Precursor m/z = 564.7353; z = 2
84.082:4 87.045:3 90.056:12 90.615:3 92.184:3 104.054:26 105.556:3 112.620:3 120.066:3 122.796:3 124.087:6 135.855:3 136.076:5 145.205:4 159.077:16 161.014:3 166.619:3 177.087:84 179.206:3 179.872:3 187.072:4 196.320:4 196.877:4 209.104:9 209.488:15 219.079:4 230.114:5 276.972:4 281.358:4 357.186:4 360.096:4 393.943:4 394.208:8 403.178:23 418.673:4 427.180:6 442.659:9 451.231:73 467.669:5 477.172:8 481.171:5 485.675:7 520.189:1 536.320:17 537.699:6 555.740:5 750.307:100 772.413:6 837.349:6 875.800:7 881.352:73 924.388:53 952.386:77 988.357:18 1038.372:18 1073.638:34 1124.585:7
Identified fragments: y1 +A (90.056); y2 +S (177.087); b3 +AER (357.186); b6 +YDD (750.307); b7 +M (881.352); b8 +A (952.386); y2-H2O (159.077); y3-H2O (230.114); a8 (924.388); prec-H2O++ (555.740); M immonium (104.054); Y immonium (136.076)
Proposed peptide: AERYDDMASA
Assignment confidence: almost certain
Elemental formula: C45H69N13O19S
Calculated mass: 1127.4553 Da
Precursor mass error: +0.6 ppm
Share of listed intensity explained: 55%
Backbone bonds with an ion: 5 of 9
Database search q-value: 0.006
Precursor neutral mass: 1127.456 Da
Order taken from the database: A1-R3, Y4-D6

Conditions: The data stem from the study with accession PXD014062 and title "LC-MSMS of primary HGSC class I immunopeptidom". The material is from Homo sapiens. The sample: material: ovarian tumor tissue; clinical group: high-grade serous ovarian carcinoma; extract: MHC class I immunoprecipitated peptides (W6/32). Digestion enzyme: none used. Spectra from Q Exactive HF.